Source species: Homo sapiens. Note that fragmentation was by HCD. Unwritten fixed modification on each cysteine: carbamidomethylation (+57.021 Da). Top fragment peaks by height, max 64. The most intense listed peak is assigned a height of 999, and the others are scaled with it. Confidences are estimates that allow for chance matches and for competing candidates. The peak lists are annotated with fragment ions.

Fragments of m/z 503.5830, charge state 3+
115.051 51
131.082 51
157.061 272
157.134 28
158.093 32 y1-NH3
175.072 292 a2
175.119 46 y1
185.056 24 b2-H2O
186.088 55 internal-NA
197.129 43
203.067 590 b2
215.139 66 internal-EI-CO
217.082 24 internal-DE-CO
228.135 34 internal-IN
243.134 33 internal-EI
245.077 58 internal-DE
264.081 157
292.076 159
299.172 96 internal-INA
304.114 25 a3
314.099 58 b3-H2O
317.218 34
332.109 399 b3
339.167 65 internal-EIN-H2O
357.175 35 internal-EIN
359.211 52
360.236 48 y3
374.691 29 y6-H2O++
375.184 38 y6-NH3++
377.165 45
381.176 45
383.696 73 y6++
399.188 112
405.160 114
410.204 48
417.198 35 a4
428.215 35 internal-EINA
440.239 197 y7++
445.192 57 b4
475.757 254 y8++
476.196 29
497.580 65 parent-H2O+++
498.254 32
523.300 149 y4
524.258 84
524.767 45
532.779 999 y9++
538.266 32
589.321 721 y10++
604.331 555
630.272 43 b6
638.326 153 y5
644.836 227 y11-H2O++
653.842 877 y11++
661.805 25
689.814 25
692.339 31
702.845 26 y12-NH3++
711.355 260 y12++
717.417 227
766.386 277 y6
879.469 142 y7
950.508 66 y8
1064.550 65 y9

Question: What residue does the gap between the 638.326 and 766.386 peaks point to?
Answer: Gap 128.060: glutamine (Q), residue mass 128.059.

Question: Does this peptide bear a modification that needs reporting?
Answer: The answer is no.

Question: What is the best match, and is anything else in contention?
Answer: SDEINALQDYGKR, probability 99%

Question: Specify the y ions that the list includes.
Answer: y1, y3, y4, y5, y6, y7, y8, y9, y10, y11 and y12.